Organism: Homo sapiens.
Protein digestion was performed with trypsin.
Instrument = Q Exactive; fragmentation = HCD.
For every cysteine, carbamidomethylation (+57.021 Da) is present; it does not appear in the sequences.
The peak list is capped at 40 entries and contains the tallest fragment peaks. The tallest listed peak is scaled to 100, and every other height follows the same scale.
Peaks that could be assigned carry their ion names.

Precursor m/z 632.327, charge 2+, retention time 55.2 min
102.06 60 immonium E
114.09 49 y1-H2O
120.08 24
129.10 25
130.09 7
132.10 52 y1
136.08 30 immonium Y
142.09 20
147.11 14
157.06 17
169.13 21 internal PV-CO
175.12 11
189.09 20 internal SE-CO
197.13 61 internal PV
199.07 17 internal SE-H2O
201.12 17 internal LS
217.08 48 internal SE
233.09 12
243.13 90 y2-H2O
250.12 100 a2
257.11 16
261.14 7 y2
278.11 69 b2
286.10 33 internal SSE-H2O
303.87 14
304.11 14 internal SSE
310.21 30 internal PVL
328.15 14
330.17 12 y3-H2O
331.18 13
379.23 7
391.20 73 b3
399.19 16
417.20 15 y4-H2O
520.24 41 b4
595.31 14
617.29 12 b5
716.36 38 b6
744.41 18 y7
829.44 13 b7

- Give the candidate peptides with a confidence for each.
  NYLEPVLSSEL (confidence 99%)

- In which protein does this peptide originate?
  Isoform 3 of Sarcoplasmic/endoplasmic reticulum calcium ATPase 2 (ATP2A2, P16615-3), residues 989 to 999.